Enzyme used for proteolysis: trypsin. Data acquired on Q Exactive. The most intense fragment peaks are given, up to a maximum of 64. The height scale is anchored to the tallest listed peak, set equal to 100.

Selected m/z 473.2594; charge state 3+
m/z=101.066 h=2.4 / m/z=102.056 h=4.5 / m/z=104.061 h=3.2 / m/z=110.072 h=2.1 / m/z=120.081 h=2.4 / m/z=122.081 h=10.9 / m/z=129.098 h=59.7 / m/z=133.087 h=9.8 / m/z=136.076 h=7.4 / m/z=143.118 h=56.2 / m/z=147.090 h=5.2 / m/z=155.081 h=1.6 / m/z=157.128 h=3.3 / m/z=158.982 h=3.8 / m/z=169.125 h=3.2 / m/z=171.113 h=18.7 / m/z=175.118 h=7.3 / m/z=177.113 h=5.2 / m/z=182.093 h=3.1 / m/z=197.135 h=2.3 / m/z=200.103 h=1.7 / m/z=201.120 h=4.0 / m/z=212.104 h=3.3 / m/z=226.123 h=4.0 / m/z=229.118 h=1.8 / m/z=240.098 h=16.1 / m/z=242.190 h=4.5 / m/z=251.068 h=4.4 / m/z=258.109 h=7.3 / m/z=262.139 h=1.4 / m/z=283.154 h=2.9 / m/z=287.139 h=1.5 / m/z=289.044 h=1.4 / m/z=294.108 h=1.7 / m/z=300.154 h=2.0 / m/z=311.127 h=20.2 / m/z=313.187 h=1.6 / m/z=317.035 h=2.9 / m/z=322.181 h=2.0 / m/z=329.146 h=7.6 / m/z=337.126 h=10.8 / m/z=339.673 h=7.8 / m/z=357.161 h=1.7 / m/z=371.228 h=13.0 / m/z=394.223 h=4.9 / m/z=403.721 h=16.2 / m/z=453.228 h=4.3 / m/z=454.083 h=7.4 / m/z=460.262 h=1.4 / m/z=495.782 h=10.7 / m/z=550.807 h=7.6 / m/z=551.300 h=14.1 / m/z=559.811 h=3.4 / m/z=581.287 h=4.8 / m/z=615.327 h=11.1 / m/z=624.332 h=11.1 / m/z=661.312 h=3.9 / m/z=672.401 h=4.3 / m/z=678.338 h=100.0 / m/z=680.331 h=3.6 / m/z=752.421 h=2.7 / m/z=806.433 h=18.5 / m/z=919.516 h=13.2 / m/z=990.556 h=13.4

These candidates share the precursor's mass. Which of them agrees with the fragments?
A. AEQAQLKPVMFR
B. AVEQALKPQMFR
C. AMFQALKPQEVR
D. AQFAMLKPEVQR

B

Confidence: very high
Peak annotations:
| m/z | ion |
|---|---|
| 678.338 | y5 |
| 143.118 | a2 |
| 171.113 | b2 |
| 806.433 | y6 |
| 403.721 | y6^2 |
| 240.098 | internal EQ-H2O |
| 551.300 | y9-NH3^2 |
| 990.556 | y8 |
| 919.516 | y7 |
| 624.332 | y10^2 |
| 615.327 | y10-H2O^2 |
| 495.782 | y8^2 |
| 339.673 | y5^2 |
| 329.146 | internal EQA |
| 175.118 | y1 |
| 258.109 | internal EQ |
| 581.287 | y4 |
| 102.056 | imm E |
| 453.228 | y3 |
| 661.312 | y5-NH3 |
| 559.811 | y9^2 |
| 120.081 | imm F |
| 300.154 | b3 |
| 229.118 | internal VE |
| 200.103 | internal QA |
| 357.161 | internal PQM |
| 313.187 | internal QAL |
| 460.262 | y7^2 |